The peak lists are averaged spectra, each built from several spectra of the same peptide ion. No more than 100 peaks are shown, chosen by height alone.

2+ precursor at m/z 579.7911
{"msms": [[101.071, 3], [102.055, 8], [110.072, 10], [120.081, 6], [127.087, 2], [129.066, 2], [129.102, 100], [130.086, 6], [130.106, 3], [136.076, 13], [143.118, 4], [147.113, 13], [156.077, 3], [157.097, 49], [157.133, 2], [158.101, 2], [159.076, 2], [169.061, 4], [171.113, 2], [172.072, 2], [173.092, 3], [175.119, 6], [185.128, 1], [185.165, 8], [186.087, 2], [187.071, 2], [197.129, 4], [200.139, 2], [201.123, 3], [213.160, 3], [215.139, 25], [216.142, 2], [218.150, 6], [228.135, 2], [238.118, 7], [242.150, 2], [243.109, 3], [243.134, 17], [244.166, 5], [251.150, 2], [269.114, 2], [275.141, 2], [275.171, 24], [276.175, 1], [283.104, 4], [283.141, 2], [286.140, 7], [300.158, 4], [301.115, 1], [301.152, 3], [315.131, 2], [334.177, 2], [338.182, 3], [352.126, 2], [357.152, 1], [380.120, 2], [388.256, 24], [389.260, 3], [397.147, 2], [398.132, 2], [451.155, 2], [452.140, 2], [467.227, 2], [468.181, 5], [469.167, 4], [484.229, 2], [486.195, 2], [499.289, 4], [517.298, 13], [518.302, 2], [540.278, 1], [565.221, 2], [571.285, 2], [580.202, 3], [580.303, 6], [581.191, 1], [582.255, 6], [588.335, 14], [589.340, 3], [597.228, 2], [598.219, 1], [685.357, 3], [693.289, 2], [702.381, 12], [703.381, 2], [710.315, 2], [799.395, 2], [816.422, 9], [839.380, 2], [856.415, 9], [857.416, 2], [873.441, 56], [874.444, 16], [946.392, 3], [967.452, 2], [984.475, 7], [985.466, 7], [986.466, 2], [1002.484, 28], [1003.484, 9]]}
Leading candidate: [Carbamyl]-LEGNNAELGAK (99%)
Elemental formula: C47H79N15O19
From protein: Succinate--CoA ligase [ADP-forming] subunit beta (sucC, P0A836)
Residues: 349-359
Residues whose order the peaks leave open: none
Identified fragments: 147.113 is y1+ | 218.150 is y2+ | 275.171 is y3+ | 388.256 is y4+ | 517.298 is y5+ | 588.335 is y6+ | 702.381 is y7+ | 816.422 is y8+ | 873.441 is y9+ | 1002.484 is y10+ | 157.097 is b1+ | 286.140 is b2+ | 130.086 is y1-NH3+ | 200.139 is y2-H2O+ | 201.123 is y2-NH3+ | 499.289 is y5-H2O+ | 685.357 is y7-NH3+ | 799.395 is y8-NH3+ | 856.415 is y9-NH3+ | 984.475 is y10-H2O+ | 985.466 is y10-NH3+ | 129.102 is a1+ | 101.071 is int GA-CO | 129.066 is int GA | 143.118 is int LG-CO | 159.076 is int EG-CO | 169.061 is int EG-H2O | 171.113 is int LG | 172.072 is int GN | 186.087 is int NA | 187.071 is int EG | 215.139 is int EL-CO | 242.150 is int LGA | 243.134 is int EL | 283.104 is int EGN-H2O | 300.158 is int ELG | 301.115 is int EGN | 315.131 is int NAE | 357.152 is int GNNA | 102.055 is imm. E | 130.106 is a1+ iso1 | 158.101 is b1+ iso1 | 216.142 is int EL-CO iso1 | 276.175 is y3+ iso1 | 389.260 is y4+ iso1 | 518.302 is y5+ iso1 | 589.340 is y6+ iso1 | 703.381 is y7+ iso1 | 857.416 is y9-NH3+ iso1 | 874.444 is y9+ iso1 | 986.466 is y10-NH3+ iso1 | 1003.484 is y10+ iso1

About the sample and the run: Sampled organism(s): Escherichia coli. Fragmentation type: HCD.